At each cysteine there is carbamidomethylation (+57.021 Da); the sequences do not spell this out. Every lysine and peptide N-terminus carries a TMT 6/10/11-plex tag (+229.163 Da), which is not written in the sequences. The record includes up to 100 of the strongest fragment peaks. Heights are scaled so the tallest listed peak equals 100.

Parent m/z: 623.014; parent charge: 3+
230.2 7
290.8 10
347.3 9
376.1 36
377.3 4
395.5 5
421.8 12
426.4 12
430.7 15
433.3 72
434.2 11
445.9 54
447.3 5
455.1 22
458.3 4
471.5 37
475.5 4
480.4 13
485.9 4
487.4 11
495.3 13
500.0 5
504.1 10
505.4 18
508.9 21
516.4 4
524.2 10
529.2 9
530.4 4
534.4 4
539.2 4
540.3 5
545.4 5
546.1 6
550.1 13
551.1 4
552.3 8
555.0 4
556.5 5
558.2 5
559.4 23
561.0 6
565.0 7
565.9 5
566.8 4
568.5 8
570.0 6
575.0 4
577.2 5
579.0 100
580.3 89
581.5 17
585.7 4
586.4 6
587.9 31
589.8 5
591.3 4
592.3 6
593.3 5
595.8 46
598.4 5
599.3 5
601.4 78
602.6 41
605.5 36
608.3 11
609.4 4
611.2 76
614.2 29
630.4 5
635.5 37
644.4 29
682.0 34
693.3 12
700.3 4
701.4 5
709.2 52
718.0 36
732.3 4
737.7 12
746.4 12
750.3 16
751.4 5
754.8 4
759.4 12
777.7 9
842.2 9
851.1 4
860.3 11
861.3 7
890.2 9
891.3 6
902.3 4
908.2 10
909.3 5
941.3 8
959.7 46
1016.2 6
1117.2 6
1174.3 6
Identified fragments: 290.8 y3++; 347.3 y4++; 376.1 y1; 377.3 y1 13C; 426.4 y6++; 433.3 y2; 434.2 y2 13C; 455.1 y7++; 458.3 b2; 471.5 b7-H2O++; 480.4 b7++; 495.3 y8-H2O++; 504.1 y8++; 508.9 b8++; 529.2 b3; 555.0 y9++; 559.4 b9++; 579.0 b10-H2O++; 580.3 y3; 587.9 b10++; 630.4 b4; 635.5 b11-H2O++; 644.4 b11++; 693.3 y4; 709.2 b12-H2O++; 718.0 b12++; 746.4 b13++; 750.3 y5; 751.4 y5 13C; 759.4 b5; 860.3 b6; 861.3 b6 13C; 959.7 b7
Peptide matches:
1) DIATETVGTGIM[Oxidation]GK: secure, 99%
Formula: C74[13C]8H141N17[15N]2O27S
Explained intensity: 51%
Cleavages seen: 12 of 13
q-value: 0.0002
Source protein: Inositol polyphosphate 5-phosphatase OCRL (OCRL, Q01968)
Precursor neutral mass: 1866.020 Da
Order not fixed by the main ion series: D1-I2

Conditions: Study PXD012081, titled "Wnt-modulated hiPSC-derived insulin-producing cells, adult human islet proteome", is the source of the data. In terms of species, the sample is from Homo sapiens. Cleaved with trypsin. Which instrument and fragmentation? Orbitrap Fusion and CID. Fragment m/z values are accurate only to about 0.5.